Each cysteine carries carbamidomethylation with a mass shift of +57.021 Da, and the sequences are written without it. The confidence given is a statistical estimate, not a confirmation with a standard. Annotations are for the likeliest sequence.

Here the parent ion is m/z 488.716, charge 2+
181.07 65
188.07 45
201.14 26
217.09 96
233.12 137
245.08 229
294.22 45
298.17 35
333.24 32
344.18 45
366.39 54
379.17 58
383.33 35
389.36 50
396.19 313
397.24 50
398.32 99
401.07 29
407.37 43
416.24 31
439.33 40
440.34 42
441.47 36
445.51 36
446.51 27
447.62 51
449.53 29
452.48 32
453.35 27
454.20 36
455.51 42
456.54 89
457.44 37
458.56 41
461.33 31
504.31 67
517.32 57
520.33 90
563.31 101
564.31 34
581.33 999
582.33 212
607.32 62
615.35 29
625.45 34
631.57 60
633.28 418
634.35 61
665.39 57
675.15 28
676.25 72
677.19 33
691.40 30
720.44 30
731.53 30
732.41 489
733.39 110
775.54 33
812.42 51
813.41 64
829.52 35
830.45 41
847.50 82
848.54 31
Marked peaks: [(333.24, "y_3"), (633.28, "y_6"), (732.41, "y_7"), (847.50, "y_8"), (245.08, "b_2"), (344.18, "b_3"), (615.35, "y_6-H2O"), (812.42, "b_8-H2O"), (813.41, "b_8-NH3"), (217.09, "a_2"), (634.35, "y_6 iso1"), (733.39, "y_7 iso1"), (848.54, "y_8 iso1")]
Assignment: EDVNGEGEK, probability 99%
Modifications: none
Elemental formula: C38H61N11O19
Calculated mass: 975.4145 Da
Explained intensity: 31%
Bonds covered: 4 of 8

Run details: Sample from Arabidopsis thaliana. Recorded for this sample: strain: Col-0; material: whole seedlings; genotype: wild type; treatment: GFP-Trap pull-down; time: 2 weeks; medium: half-strength MS agar; extract: GFP-Trap co-immunoprecipitate, in-gel trypsin digest. The protein sample was treated with trypsin for digestion. MS instrument: LTQ Orbitrap Velos | fragmentation: CID. Fragment tolerance: 0.5 m/z.